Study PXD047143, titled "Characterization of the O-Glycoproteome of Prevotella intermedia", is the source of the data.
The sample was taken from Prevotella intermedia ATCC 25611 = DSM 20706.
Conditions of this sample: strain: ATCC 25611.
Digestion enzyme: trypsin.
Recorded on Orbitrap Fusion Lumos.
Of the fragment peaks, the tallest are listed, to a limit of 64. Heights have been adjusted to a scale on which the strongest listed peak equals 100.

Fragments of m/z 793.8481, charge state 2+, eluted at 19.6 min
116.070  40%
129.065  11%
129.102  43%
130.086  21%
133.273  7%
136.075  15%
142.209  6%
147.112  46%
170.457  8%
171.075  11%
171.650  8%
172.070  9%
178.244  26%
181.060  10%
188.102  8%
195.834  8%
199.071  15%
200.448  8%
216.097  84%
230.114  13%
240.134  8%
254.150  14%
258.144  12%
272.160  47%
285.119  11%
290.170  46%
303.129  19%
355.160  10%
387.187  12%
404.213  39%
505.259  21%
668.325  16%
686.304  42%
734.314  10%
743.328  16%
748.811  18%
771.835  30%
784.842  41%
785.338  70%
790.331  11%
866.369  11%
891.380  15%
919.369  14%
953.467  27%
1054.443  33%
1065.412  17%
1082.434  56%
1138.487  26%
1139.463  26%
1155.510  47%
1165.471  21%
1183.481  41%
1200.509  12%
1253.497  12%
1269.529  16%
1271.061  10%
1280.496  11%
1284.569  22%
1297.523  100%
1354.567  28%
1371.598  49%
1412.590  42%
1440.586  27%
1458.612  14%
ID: TNSESDREYTNE(+14.02)K (prob. 0.90)
Modified residues: methylation on E12 | Monoisotopic mass: 1585.6856 Da | Matched intensity: 75% | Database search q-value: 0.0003 | Precursor neutral mass: 1585.682 Da | Order taken from the database: E4-D6
Peak labels:
116.070  40% = n/a
129.065  11% = n/a
129.102  43% = y1-H2O
130.086  21% = y1-NH3
133.273  7% = n/a
136.075  15% = immonium Y
142.209  6% = n/a
147.112  46% = y1
170.457  8% = n/a
171.075  11% = n/a
171.650  8% = n/a
172.070  9% = n/a
178.244  26% = n/a
181.060  10% = n/a
188.102  8% = a2
195.834  8% = n/a
199.071  15% = b2-NH3
200.448  8% = n/a
216.097  84% = b2
230.114  13% = n/a
240.134  8% = n/a
254.150  14% = n/a
258.144  12% = n/a
272.160  47% = y2-H2O
285.119  11% = b3-H2O
290.170  46% = y2
303.129  19% = b3
355.160  10% = n/a
387.187  12% = y3-NH3
404.213  39% = y3
505.259  21% = y4
668.325  16% = y5
686.304  42% = y11++
734.314  10% = y12-H2O++
743.328  16% = y12++
748.811  18% = n/a
771.835  30% = n/a
784.842  41% = p-H2O++
785.338  70% = p-NH3++
790.331  11% = b7
866.369  11% = n/a
891.380  15% = a8
919.369  14% = b8
953.467  27% = y7
1054.443  33% = a9
1065.412  17% = b9-NH3
1082.434  56% = b9
1138.487  26% = y9-NH3
1139.463  26% = n/a
1155.510  47% = n/a
1165.471  21% = b10-H2O
1183.481  41% = b10
1200.509  12% = n/a
1253.497  12% = n/a
1269.529  16% = a11
1271.061  10% = n/a
1280.496  11% = b11-NH3
1284.569  22% = y10
1297.523  100% = b11
1354.567  28% = y11-NH3
1371.598  49% = y11
1412.590  42% = a12
1440.586  27% = b12
1458.612  14% = n/a